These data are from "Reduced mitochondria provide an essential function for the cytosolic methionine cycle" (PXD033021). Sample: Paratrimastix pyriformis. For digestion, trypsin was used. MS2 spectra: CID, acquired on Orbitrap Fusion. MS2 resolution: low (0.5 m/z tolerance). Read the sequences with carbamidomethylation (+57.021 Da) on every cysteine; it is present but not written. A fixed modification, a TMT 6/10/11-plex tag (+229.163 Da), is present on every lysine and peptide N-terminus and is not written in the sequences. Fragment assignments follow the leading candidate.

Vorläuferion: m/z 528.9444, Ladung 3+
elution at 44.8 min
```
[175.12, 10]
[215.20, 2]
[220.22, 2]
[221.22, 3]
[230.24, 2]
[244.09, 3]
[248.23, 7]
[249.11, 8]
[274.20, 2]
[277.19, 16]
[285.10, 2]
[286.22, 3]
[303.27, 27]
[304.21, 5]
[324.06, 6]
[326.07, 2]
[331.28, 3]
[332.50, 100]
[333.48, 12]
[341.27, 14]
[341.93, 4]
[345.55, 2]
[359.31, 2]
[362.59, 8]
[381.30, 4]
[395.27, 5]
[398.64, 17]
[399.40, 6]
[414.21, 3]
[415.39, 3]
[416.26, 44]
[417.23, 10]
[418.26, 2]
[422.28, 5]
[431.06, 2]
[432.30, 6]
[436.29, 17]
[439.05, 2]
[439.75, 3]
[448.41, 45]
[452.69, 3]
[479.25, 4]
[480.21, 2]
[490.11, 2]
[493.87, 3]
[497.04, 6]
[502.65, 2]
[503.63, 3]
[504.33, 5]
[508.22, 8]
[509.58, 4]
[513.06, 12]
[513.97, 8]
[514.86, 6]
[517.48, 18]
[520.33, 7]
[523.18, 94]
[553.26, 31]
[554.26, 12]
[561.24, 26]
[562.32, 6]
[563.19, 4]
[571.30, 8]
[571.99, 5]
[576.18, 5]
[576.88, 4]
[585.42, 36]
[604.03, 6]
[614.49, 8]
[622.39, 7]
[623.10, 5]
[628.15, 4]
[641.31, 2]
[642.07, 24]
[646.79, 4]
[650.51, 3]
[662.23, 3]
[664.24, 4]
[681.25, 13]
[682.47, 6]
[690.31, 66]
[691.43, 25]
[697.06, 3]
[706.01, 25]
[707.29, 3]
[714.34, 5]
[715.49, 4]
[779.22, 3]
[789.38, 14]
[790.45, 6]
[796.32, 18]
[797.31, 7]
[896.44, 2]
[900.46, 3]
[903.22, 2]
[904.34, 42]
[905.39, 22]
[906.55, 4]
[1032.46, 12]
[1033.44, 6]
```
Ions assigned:
mz,ion
175.12,y1 +R
416.26,y3 +LQ
553.26,y4 +H
277.19,y4^2
681.25,y5 +Q
341.27,y5^2
796.32,y6 +D
398.64,y6^2
448.41,y7^2 +V
513.06,y8^2 +E
432.30,b2 +TT
561.24,b3 +E
690.31,b4 +E
789.38,b5 +V
904.34,b6 +D
1032.46,b7 +Q
585.42,b8^2 +H
642.07,b9^2 +L
706.01,b10^2 +Q
285.10,y2-18
414.21,b2-18
303.27,y2 or a1
523.18,precursor-18^3
417.23,y3 iso1
554.26,y4 iso1
562.32,b3 iso1
691.43,b4 iso1
790.45,b5 iso1
797.31,y6 iso1
905.39,b6 iso1
1033.44,b7 iso1
First choice: TTEEVDQHLQR
ID confidence: 99%
Formula: C63[13C]4H110N19[15N]O24
Calculated mass: 1583.8106 Da
Error: +0.5 ppm
Share of listed intensity explained: 63%
Bond coverage: 9 of 10
Neutral mass: 1583.811 Da
Termini: one end was not made by the enzyme